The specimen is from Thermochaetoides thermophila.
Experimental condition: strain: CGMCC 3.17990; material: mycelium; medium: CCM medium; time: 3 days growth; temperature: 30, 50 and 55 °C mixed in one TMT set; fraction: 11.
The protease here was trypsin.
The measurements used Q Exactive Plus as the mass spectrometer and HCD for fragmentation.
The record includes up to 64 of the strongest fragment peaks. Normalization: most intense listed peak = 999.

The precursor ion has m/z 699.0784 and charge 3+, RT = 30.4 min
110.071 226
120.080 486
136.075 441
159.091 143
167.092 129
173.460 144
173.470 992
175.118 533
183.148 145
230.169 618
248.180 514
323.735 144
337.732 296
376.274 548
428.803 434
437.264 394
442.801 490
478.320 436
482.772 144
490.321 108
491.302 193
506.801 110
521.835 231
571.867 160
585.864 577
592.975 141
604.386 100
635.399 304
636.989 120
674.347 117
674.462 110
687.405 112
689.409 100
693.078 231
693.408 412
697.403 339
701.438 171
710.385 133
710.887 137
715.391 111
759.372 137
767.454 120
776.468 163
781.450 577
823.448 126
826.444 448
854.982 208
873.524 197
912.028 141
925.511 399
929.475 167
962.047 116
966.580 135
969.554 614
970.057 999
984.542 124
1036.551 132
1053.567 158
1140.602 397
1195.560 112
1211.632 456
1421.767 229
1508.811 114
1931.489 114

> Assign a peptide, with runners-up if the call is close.
- (+229.16)-K(+229.16)SPIASQVEYFLVR - 99%

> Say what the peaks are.
120.080 Imm-F
136.075 Imm-Y
175.118 y1
230.169 tag ion
337.732 b2(2+)
442.801 b4(2+)
478.320 b5(2+)
521.835 b6(2+)
585.864 b7(2+)
635.399 b8(2+)
674.462 b2
693.078 precursor-H2O(3+)
693.408 precursor-NH3(3+)
697.403 y5
781.450 b10(2+)
826.444 y6
854.982 b11(2+)
925.511 y7
1036.551 y8-NH3
1053.567 y8
1140.602 y9
1211.632 y10
1421.767 y12
1508.811 y13

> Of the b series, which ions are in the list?
b2, b4, b5, b6, b7, b8, b10 and b11.

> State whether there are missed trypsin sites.
Missed cleavage count: 1; located after K1.